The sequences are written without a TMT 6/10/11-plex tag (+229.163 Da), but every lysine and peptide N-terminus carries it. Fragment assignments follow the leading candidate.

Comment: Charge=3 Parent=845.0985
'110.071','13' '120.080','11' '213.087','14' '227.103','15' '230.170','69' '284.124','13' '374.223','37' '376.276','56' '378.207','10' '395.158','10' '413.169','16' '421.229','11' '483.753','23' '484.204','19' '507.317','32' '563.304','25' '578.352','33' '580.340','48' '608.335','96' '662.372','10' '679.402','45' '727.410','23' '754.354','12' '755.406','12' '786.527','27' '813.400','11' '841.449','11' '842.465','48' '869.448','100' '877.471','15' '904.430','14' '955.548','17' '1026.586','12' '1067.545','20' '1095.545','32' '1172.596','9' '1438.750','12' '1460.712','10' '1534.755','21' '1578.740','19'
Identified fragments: 376.276 -> y1 +K; 507.317 -> y2 +M; 578.352 -> y3 +A; 679.402 -> y4 +T; 842.465 -> y5 +Y; 955.548 -> y6 +L; 1026.586 -> y7 +A; 1438.750 -> y11; 374.223 -> b2 +GS; 608.335 -> b4 +PH; 755.406 -> b5 +F; 378.207 -> b5++; 869.448 -> b6 +N; 483.753 -> b7++ +P; 1095.545 -> b8 +E; 754.354 -> b12++; 1578.740 -> b13 +A; 662.372 -> y4-NH3; 580.340 -> a4; 727.410 -> a5; 841.449 -> a6; 1067.545 -> a8; 213.087 -> PD internal; 227.103 -> PE internal; 284.124 -> PDA internal; 413.169 -> EPDA internal; 484.204 -> PDAEA internal; 110.071 -> imm(H); 120.080 -> imm(F); 230.170 -> cleaved tag
Best match: GSPHFNPEPDAEALYTAMK
Conf.: 99%
Alternatives: none close
Modified residues: only the fixed ones
Elemental formula: C108[13C]8H175N25[15N]2O34S
Calculated monoisotopic mass: 2532.2725 Da
Error: +0.5 ppm
Explained intensity: 85%
Bond coverage: 13 of 18
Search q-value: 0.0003
Precursor neutral mass: 2532.274 Da

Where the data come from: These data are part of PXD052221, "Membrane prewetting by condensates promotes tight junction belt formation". The sample comes from Canis lupus familiaris. Recorded for this sample: strain: MDCK-II. The proteins were cleaved with trypsin. What were the spectra measured on? Orbitrap Fusion Lumos.